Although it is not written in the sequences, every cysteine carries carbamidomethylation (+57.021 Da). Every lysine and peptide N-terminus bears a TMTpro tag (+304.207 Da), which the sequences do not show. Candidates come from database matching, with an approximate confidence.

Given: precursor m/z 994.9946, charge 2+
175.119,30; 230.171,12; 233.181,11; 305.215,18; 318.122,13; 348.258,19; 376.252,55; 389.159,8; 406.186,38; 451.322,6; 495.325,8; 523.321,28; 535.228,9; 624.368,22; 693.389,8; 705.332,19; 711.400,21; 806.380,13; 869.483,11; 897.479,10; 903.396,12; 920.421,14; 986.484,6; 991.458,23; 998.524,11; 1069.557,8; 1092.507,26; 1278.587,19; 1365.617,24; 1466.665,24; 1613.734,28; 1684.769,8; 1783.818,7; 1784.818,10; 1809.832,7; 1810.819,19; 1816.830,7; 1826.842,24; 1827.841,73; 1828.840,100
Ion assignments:
b1+: 376.25
y3+: 406.19
y1+: 175.12
y14+: 1613.73
b2+: 523.32
y10+: 1092.51
y13+: 1466.67
y12+: 1365.62
y9+: 991.46
b3+: 624.37
b4+: 711.40
y11+: 1278.59
a1+: 348.26
y6+: 705.33
intact tag: 305.22
y8+: 920.42
y2-NH3+: 318.12
y7+: 806.38
y8-NH3+: 903.40
a5+: 869.48
b6+: 998.52
b5+: 897.48
y4+: 535.23
a2+: 495.33
y3-NH3+: 389.16
b4-H2O+: 693.39
b7+: 1069.56
precursor-NH3++: 986.48
Candidate peptides:
  AFTSWTANTGIEACR, probability 99%
Modified residues: only the fixed ones
Monoisotopic mass: 1987.9747 Da
Error: -0.0 ppm
Explained intensity: 65%
Bonds covered: 12 of 14
Protein: Peroxisomal acyl-coenzyme A oxidase 1 (ACOX1, Q15067)
Location: 379-393
Neutral mass: 1987.975 Da
Residues whose order the peaks leave open: G10-I11, A13-C14

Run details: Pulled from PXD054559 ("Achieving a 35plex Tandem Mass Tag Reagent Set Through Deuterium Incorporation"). Taxon: Homo sapiens. The sample: material: cells. The digest was prepared with trypsin. The method of fragmentation was HCD.